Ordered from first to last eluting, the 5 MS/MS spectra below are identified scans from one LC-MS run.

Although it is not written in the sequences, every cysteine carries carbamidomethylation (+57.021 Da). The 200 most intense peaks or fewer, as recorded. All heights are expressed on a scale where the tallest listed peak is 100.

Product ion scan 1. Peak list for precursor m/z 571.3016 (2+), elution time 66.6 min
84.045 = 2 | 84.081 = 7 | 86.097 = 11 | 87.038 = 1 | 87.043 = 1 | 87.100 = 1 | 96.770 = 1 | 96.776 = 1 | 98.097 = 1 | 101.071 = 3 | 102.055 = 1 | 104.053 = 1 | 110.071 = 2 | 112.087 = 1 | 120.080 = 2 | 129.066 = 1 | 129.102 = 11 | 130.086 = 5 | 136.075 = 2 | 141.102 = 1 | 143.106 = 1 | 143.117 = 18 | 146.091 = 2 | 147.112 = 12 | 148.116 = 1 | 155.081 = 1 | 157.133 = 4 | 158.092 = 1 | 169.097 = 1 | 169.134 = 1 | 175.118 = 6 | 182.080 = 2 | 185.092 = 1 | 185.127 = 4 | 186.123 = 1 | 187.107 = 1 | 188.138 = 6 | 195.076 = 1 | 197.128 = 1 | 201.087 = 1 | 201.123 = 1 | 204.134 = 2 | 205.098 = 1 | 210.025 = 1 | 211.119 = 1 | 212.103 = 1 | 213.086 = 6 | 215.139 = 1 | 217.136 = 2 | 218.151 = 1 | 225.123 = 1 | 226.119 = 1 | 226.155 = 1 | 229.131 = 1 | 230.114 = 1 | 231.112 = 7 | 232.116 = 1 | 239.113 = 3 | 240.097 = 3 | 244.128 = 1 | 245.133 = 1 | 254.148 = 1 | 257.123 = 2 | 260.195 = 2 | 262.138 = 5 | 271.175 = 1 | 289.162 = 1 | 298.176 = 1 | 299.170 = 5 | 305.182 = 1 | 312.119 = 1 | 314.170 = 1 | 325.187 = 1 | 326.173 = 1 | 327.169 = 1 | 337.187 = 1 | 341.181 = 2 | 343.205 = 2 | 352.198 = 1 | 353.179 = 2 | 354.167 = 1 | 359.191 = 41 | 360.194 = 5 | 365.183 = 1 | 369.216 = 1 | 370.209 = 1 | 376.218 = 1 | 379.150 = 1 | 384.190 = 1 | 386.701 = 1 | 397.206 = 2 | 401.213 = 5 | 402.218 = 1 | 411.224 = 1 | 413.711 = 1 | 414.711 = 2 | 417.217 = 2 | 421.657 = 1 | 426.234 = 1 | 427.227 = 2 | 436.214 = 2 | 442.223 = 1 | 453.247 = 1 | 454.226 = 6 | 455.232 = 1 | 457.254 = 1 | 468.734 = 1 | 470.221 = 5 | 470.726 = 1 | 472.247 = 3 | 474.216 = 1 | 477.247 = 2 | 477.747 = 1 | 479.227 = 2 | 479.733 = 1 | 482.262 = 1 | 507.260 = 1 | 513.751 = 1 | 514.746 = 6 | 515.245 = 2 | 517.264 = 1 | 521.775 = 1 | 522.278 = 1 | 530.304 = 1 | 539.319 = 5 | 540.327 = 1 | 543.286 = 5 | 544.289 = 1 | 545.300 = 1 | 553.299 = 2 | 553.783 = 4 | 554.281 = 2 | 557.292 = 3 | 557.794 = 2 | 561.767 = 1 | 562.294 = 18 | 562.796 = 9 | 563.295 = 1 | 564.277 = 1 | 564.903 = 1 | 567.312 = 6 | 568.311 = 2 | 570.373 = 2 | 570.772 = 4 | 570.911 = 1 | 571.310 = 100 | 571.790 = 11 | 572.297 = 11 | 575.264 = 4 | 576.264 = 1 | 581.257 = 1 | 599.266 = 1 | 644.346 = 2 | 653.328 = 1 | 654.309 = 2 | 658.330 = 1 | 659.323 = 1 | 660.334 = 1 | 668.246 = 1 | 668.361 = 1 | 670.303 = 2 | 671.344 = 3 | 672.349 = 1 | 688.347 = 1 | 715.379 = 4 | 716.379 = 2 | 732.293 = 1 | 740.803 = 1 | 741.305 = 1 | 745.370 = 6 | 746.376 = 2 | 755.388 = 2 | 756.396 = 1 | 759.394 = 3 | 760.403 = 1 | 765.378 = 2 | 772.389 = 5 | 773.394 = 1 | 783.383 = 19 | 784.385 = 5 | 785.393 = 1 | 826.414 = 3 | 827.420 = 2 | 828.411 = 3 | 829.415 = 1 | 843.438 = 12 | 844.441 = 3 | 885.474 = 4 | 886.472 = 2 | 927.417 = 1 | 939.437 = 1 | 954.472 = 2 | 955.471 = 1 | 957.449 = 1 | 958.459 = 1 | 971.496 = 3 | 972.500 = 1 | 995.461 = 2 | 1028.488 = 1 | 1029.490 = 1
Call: QQLTQAAPER
Match confidence: 0.99
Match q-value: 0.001
Observed mass: 1140.589 Da
Marked peaks:
* 175.118 = y1+
* 401.213 = y3+
* 472.247 = y4+
* 543.286 = y5+
* 671.344 = y6+
* 772.389 = y7+
* 386.701 = y7++
* 885.474 = y8+
* 257.123 = b2+
* 370.209 = b3+
* 158.092 = y1-NH3+
* 384.190 = y3-NH3+
* 327.169 = y6-H2O++
* 239.113 = b2-H2O+
* 240.097 = b2-NH3+
* 352.198 = b3-H2O+
* 353.179 = b3-NH3+
* 453.247 = b4-H2O+
* 454.226 = b4-NH3+
* 653.328 = b6-NH3+
* 101.071 = a1+
* 229.131 = a2+
* 562.294 = p-H2O++
* 84.045 = Imm-E-H2O
* 86.097 = Imm-L/I
* 102.055 = Imm-E
* 112.087 = Imm-R-NH3
* 87.100 = Imm-L/I iso1
* 402.218 = y3+ iso1
* 455.232 = b4-NH3+ iso1
* 544.289 = y5+ iso1
* 562.796 = p-H2O++ iso1
* 563.295 = p-H2O++ iso2
* 672.349 = y6+ iso1
* 773.394 = y7+ iso1
* 886.472 = y8+ iso1

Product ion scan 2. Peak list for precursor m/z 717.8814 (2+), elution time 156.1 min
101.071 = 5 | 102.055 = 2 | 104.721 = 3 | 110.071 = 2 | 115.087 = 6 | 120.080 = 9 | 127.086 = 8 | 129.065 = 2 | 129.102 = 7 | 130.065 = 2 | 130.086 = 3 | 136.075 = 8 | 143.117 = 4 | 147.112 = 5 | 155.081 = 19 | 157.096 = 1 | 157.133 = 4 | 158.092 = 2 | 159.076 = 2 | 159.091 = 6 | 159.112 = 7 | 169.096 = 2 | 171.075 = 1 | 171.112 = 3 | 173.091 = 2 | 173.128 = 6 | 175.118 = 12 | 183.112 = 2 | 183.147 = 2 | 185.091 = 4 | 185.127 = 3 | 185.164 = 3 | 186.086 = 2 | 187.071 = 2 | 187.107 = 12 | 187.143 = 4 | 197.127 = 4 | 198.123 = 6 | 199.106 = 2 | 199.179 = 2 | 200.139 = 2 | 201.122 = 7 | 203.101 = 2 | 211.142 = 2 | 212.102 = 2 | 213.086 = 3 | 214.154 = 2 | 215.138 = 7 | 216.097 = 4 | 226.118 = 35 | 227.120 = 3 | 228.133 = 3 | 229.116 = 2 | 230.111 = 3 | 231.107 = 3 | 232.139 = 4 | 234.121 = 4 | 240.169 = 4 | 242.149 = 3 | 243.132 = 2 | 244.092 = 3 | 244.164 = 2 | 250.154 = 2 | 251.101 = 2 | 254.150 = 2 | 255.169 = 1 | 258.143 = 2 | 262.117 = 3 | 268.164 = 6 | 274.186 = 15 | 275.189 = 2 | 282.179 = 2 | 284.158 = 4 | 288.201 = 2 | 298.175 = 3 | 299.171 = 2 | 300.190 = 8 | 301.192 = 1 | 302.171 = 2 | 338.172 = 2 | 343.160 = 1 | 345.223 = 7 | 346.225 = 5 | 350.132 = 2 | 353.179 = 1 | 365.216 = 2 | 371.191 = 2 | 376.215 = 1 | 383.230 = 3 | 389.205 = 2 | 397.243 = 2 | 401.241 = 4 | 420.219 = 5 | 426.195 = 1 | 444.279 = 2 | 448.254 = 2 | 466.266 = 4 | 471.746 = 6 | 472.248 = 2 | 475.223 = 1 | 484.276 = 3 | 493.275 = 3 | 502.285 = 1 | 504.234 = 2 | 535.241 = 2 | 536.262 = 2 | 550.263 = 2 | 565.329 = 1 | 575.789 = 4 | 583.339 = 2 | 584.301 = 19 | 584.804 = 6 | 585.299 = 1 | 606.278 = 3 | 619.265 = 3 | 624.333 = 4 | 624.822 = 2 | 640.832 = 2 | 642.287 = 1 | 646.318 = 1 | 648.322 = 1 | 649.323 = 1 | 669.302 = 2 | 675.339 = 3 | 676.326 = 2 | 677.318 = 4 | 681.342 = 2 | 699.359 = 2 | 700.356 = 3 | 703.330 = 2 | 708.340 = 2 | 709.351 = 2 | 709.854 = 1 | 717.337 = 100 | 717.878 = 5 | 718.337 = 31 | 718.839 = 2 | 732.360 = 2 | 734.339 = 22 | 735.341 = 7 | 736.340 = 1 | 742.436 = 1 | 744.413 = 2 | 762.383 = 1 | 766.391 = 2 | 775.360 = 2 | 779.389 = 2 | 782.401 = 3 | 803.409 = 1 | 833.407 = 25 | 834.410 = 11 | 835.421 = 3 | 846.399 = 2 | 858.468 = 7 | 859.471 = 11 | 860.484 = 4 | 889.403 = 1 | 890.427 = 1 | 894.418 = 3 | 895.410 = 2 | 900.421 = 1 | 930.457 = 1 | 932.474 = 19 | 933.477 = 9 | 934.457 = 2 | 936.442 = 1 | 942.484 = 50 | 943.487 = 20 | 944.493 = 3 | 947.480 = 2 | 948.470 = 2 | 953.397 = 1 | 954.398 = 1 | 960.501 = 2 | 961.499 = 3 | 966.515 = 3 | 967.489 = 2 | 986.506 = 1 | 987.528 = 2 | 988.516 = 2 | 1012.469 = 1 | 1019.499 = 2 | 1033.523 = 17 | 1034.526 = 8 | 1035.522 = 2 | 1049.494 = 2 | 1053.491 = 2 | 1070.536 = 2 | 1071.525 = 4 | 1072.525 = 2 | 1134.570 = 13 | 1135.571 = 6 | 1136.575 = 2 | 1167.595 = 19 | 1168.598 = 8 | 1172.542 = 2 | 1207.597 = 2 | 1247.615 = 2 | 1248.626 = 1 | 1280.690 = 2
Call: GPLPQPLIDDDVR
Match confidence: 0.98
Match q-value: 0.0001
Observed mass: 1433.748 Da
Marked peaks:
* 175.118 = y1+
* 274.186 = y2+
* 504.234 = y4+
* 619.265 = y5+
* 942.484 = y8+
* 471.746 = y8++
* 1070.536 = y9+
* 1167.595 = y10+
* 584.301 = y10++
* 1280.690 = y11+
* 155.081 = b2+
* 268.164 = b3+
* 365.216 = b4+
* 493.275 = b5+
* 158.092 = y1-NH3+
* 575.789 = y10-NH3++
* 250.154 = b3-H2O+
* 127.086 = a2+
* 240.169 = a3+
* 717.878 = p++
* 669.302 = int. PLIDDD
* 101.071 = Imm-Q
* 275.189 = y2+ iso1
* 472.248 = y8++ iso1
* 584.804 = y10++ iso1
* 943.487 = y8+ iso1
* 944.493 = y8+ iso2
* 1168.598 = y10+ iso1
Probable second peptide in the scan: SVITTVVGAADSASR [z=2] - b2+ 187.107, b3+ 300.190, b4+ 401.241, y4+ 420.219, b5+ 502.285, y5+ 535.241, y6+ 606.278, y7+ 677.318, y8+ 734.339, y9+ 833.407, y10+ 932.474, y11+ 1033.523, y12+ 1134.570

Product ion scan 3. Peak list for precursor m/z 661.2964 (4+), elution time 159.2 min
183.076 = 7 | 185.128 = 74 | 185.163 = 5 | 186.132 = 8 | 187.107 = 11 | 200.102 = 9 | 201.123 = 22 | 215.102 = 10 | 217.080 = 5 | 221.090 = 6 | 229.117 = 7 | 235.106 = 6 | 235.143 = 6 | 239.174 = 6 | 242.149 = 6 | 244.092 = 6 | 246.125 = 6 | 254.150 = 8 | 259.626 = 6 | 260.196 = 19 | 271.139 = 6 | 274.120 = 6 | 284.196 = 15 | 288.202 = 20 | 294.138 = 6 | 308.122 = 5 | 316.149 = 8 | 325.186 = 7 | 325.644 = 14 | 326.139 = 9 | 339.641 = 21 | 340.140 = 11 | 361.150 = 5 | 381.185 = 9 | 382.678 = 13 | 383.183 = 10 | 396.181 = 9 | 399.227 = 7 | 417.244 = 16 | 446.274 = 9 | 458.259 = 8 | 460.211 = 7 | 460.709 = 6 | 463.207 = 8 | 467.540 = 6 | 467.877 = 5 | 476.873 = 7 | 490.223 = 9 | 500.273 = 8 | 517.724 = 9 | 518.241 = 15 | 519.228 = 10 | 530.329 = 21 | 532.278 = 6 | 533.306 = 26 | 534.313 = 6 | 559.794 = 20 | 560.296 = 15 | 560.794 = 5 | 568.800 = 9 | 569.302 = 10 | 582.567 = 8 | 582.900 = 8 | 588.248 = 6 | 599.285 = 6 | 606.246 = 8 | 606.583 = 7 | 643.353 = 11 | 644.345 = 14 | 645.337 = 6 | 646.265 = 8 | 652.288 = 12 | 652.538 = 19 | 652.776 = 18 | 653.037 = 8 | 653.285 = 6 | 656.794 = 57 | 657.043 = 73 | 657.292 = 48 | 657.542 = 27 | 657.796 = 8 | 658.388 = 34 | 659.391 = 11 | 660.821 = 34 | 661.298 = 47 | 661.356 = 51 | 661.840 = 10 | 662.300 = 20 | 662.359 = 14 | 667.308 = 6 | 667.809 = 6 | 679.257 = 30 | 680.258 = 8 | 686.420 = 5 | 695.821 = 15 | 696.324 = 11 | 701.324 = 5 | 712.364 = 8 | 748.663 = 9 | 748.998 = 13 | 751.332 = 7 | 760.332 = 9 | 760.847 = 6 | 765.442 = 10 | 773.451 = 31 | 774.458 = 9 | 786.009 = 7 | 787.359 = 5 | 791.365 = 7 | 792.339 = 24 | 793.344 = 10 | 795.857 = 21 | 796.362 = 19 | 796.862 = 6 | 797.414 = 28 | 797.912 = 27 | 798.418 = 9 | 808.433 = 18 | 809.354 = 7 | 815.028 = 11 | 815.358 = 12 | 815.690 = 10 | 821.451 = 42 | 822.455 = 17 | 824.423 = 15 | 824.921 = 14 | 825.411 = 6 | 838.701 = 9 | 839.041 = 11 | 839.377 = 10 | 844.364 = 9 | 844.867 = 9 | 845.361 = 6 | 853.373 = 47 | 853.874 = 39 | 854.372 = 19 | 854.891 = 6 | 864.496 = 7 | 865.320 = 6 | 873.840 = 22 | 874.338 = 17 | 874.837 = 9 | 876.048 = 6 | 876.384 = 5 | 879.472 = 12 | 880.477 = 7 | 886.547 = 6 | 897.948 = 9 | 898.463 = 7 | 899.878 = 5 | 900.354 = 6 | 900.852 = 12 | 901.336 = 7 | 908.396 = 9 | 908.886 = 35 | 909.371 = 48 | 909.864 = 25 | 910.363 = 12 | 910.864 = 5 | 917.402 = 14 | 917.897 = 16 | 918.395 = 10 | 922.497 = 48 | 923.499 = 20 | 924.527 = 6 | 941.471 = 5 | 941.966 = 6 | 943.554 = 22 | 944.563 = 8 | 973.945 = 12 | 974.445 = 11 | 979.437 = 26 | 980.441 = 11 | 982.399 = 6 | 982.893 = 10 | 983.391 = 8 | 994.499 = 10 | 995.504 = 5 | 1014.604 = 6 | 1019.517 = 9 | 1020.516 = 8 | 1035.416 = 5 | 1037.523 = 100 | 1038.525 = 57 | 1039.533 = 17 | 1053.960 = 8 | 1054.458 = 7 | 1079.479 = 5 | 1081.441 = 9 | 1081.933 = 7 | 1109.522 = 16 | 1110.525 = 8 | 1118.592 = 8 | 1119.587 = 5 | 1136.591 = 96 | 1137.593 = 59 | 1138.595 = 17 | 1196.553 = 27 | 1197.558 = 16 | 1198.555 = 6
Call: QAAQHCLQDAEGHSDDAFQSWLK
Match confidence: 0.99
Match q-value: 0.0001
Observed mass: 2641.156 Da
Marked peaks:
* 260.196 = y2+
* 446.274 = y3+
* 533.306 = y4+
* 808.433 = y6+
* 879.472 = y7+
* 994.499 = y8+
* 1109.522 = y9+
* 1196.553 = y10+
* 667.308 = y11++
* 695.821 = y12++
* 795.857 = y14++
* 853.373 = y15++
* 917.402 = y16++
* 973.945 = y17++
* 1053.960 = y18++
* 748.663 = y19+++
* 815.028 = y21+++
* 838.701 = y22+++
* 200.102 = b2+
* 271.139 = b3+
* 643.353 = y5-H2O+
* 751.332 = y13-H2O++
* 844.364 = y15-H2O++
* 908.396 = y16-H2O++
* 908.886 = y16-NH3++
* 183.076 = b2-NH3+
* 381.185 = b4-H2O+
* 518.241 = b5-H2O+
* 519.228 = b5-NH3+
* 259.626 = b5-H2O++
* 679.257 = b6-NH3+
* 339.641 = b6-H2O++
* 791.365 = b7-H2O+
* 792.339 = b7-NH3+
* 396.181 = b7-H2O++
* 460.211 = b8-H2O++
* 517.724 = b9-H2O++
* 873.840 = b16-NH3++
* 982.399 = b18-H2O++
* 982.893 = b18-NH3++
* 656.794 = p-H2O++++
* 657.043 = p-NH3++++
* 661.298 = p++++
* 242.149 = int. LQ
* 244.092 = int. QD
* 246.125 = int. CL-CO
* 274.120 = int. CL
* 340.140 = b6-H2O++ iso1
* 460.709 = b8-H2O++ iso1
* 534.313 = y4+ iso1
* 657.292 = p-NH3++++ iso1
* 657.542 = p-NH3++++ iso2
* 657.796 = p-NH3++++ iso3
* 667.809 = y11++ iso1
* 680.258 = b6-NH3+ iso1
* 696.324 = y12++ iso1
* 748.998 = y19+++ iso1
* 793.344 = b7-NH3+ iso1
* 796.362 = y14++ iso1
* 796.862 = y14++ iso2
* 815.358 = y21+++ iso1
* 815.690 = y21+++ iso2
* 839.041 = y22+++ iso1
* 839.377 = y22+++ iso2
* 844.867 = y15-H2O++ iso1
* 845.361 = y15-H2O++ iso2
* 853.874 = y15++ iso1
* 854.372 = y15++ iso2
* 874.338 = b16-NH3++ iso1
* 874.837 = b16-NH3++ iso2
* 880.477 = y7+ iso1
* 917.897 = y16++ iso1
* 918.395 = y16++ iso2
* 974.445 = y17++ iso1
* 983.391 = b18-NH3++ iso1
* 995.504 = y8+ iso1
* 1054.458 = y18++ iso1
* 1110.525 = y9+ iso1
* 1197.558 = y10+ iso1
* 1198.555 = y10+ iso2
Probable second peptide in the scan: AIVDTYQLEIR [z=2] - b2+ 185.128, b3+ 284.196, y2+ 288.202, y3+ 417.244, b5+ 500.273, y4+ 530.329, y5+ 658.388, y6+ 821.451, y7+ 922.497, y8+ 1037.523, y9+ 1136.591

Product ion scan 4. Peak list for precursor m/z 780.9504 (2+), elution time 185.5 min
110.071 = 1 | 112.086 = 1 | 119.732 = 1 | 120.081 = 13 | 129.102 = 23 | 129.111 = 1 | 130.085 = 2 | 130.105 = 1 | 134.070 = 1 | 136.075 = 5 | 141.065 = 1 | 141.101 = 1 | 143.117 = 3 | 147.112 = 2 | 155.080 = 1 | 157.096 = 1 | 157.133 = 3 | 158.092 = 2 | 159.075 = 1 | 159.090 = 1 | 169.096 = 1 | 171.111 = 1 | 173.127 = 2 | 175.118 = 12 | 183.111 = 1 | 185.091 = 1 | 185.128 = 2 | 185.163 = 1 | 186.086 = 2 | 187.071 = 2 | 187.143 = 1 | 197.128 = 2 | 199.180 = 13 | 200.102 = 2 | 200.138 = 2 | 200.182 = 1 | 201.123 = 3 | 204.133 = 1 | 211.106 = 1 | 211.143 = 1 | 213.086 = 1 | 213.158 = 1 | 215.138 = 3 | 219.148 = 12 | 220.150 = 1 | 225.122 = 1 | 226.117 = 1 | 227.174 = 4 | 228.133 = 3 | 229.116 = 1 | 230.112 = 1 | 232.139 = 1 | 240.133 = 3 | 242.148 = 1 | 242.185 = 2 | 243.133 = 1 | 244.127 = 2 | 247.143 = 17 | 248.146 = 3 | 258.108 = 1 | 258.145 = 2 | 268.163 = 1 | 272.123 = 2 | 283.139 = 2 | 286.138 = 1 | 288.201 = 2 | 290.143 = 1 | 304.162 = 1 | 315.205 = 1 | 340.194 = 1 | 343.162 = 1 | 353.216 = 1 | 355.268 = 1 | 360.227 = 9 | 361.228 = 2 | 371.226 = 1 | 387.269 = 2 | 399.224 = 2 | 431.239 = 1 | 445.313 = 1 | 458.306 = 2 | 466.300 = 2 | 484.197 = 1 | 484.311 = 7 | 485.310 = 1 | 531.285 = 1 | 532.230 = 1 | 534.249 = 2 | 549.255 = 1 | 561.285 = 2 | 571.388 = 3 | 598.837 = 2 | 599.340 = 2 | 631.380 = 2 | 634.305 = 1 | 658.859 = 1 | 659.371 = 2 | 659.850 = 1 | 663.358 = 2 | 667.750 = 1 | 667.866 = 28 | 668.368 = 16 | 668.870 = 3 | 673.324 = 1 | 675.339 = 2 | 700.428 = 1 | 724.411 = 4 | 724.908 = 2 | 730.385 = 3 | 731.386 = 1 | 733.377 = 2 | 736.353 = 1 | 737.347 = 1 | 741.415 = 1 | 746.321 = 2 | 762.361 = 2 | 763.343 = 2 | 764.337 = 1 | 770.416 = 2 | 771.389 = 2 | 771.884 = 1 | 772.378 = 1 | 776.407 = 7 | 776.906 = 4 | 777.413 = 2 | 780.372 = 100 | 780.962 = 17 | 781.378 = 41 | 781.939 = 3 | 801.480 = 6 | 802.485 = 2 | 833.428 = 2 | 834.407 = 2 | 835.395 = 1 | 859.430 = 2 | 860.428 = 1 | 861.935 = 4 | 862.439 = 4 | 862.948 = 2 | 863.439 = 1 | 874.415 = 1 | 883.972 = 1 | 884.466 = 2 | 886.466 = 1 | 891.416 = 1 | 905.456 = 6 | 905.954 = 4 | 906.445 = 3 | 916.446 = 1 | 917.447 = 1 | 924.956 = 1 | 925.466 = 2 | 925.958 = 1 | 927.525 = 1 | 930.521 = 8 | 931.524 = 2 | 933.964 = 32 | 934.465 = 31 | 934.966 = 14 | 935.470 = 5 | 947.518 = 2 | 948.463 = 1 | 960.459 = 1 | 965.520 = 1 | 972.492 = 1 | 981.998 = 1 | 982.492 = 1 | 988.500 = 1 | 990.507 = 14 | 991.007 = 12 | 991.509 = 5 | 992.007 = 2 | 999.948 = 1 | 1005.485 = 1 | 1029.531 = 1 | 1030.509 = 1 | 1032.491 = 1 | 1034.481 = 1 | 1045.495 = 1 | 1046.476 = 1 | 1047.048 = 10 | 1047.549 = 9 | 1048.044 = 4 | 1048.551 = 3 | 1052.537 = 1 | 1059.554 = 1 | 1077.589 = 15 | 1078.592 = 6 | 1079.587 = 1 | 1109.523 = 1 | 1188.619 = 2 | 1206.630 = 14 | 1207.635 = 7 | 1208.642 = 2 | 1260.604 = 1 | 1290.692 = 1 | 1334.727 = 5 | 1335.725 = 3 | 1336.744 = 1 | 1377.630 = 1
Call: LIKEFETELAVIR
Match confidence: 0.99
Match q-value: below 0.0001
Observed mass: 1559.886 Da
Marked peaks:
* 175.118 = y1+
* 288.201 = y2+
* 387.269 = y3+
* 458.306 = y4+
* 571.388 = y5+
* 700.428 = y6+
* 801.480 = y7+
* 930.521 = y8+
* 1077.589 = y9+
* 1206.630 = y10+
* 1334.727 = y11+
* 667.866 = y11++
* 724.411 = y12++
* 227.174 = b2+
* 355.268 = b3+
* 484.311 = b4+
* 631.380 = b5+
* 431.239 = b7++
* 990.507 = b8+
* 158.092 = y1-NH3+
* 1188.619 = y10-H2O+
* 658.859 = y11-H2O++
* 466.300 = b4-H2O+
* 972.492 = b8-H2O+
* 199.180 = a2+
* 143.117 = int. AV-CO
* 157.133 = int. LA-CO
* 171.111 = int. AV
* 185.128 = int. LA
* 185.163 = int. VI-CO
* 213.158 = int. VI
* 215.138 = int. EL-CO
* 225.122 = int. EL-H2O
* 240.133 = int. KE-H2O
* 242.185 = int. IK
* 243.133 = int. EL
* 258.145 = int. KE
* 353.216 = int. IKE-H2O
* 371.226 = int. IKE
* 112.086 = Imm-R-NH3
* 120.081 = Imm-F
* 129.111 = Imm-R
* 200.182 = a2+ iso1
* 485.310 = b4+ iso1
* 668.368 = y11++ iso1
* 668.870 = y11++ iso2
* 724.908 = y12++ iso1
* 802.485 = y7+ iso1
* 931.524 = y8+ iso1
* 991.509 = b8+ iso1
* 1078.592 = y9+ iso1
* 1079.587 = y9+ iso2
* 1207.635 = y10+ iso1
* 1208.642 = y10+ iso2
* 1335.725 = y11+ iso1

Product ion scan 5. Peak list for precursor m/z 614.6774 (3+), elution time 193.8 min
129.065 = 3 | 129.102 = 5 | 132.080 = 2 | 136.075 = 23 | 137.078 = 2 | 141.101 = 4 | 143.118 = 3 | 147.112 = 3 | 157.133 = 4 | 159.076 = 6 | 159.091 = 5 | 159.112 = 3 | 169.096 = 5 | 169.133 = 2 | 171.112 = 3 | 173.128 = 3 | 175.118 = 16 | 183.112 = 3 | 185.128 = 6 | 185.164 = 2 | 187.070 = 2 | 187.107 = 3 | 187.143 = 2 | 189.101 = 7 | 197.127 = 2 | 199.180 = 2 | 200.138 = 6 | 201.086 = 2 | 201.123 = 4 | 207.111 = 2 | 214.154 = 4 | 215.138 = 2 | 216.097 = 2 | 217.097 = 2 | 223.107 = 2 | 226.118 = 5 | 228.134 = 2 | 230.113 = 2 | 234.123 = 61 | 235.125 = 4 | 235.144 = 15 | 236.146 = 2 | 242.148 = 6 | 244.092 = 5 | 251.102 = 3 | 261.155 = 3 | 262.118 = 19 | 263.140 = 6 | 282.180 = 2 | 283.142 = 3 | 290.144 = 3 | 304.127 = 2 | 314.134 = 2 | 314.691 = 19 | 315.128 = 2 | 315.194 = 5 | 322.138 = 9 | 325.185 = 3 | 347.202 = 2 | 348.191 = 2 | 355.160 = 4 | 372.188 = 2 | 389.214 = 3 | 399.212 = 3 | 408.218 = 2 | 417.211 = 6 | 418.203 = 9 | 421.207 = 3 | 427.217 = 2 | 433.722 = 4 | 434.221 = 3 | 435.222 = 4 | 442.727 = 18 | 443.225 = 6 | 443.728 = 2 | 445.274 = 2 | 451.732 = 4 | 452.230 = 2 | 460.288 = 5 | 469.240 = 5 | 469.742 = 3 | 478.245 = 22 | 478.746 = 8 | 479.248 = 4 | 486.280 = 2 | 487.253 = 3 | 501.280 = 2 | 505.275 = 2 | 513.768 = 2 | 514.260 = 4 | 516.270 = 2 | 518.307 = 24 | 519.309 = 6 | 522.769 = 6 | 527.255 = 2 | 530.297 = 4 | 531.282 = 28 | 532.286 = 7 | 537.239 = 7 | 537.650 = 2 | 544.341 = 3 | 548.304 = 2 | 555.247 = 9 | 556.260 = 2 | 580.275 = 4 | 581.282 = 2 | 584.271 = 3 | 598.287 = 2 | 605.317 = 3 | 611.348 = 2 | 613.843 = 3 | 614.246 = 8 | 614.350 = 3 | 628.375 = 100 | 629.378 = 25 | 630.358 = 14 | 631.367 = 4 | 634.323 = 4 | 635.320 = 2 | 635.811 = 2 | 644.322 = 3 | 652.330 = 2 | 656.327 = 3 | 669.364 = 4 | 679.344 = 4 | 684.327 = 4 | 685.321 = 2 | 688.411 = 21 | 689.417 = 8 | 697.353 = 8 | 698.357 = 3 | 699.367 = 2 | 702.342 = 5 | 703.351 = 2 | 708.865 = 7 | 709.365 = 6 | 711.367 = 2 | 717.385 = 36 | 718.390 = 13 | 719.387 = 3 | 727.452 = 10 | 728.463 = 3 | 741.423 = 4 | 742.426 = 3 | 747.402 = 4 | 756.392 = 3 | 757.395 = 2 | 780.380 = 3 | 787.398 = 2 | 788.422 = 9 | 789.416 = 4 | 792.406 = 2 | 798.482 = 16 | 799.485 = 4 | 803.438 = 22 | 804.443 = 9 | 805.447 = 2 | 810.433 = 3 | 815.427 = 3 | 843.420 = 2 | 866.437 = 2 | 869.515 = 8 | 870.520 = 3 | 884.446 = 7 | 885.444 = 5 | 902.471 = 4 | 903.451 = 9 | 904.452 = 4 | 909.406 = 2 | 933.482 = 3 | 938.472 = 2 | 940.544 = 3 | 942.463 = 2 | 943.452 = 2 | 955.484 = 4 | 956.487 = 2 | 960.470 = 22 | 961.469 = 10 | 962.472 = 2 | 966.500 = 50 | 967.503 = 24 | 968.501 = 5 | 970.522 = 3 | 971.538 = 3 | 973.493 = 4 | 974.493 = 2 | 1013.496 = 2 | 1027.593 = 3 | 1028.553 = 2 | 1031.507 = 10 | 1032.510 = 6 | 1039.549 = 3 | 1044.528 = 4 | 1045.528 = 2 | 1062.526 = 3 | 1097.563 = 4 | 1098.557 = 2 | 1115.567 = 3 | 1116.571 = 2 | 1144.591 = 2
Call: QIFPDTLSAAAVPAITAR
Match confidence: 0.99
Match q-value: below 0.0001
Observed mass: 1841.010 Da
Marked peaks:
* 175.118 = y1+
* 347.202 = y3+
* 460.288 = y4+
* 628.375 = y6+
* 314.691 = y6++
* 727.452 = y7+
* 798.482 = y8+
* 869.515 = y9+
* 940.544 = y10+
* 1027.593 = y11+
* 242.148 = b2+
* 389.214 = b3+
* 702.342 = b6+
* 815.427 = b7+
* 902.471 = b8+
* 973.493 = b9+
* 1044.528 = b10+
* 1115.567 = b11+
* 611.348 = y6-NH3+
* 372.188 = b3-NH3+
* 469.240 = b4-NH3+
* 584.271 = b5-NH3+
* 684.327 = b6-H2O+
* 685.321 = b6-NH3+
* 884.446 = b8-H2O+
* 955.484 = b9-H2O+
* 1097.563 = b11-H2O+
* 214.154 = a2+
* 230.113 = int. SAA
* 282.180 = int. PAI
* 314.134 = int. PDT
* 427.217 = int. PDTL
* 315.194 = y6++ iso1
* 629.378 = y6+ iso1
* 703.351 = b6+ iso1
* 799.485 = y8+ iso1
* 870.520 = y9+ iso1
* 885.444 = b8-H2O+ iso1
* 956.487 = b9-H2O+ iso1
* 974.493 = b9+ iso1
* 1045.528 = b10+ iso1
* 1098.557 = b11-H2O+ iso1
* 1116.571 = b11+ iso1
Probable second peptide in the scan: YVSYALLAGDASVLQDR [z=3] - b2+ 263.140, y2+ 290.144, y3+ 418.203, y4+ 531.282, y5+ 630.358, b6+ 697.353, y6+ 717.385, y7+ 788.422, b7+ 810.433, y8+ 903.451, y9+ 960.470, y10+ 1031.507, y11+ 1144.591

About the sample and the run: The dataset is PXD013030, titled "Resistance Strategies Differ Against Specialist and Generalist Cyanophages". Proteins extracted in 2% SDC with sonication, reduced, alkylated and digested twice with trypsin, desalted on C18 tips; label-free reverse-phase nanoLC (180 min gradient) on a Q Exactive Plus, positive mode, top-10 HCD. Recorded for this sample: organism: Synechococcus; treatment: cyanophage infection. Protease used: trypsin. Fragmentation | HCD.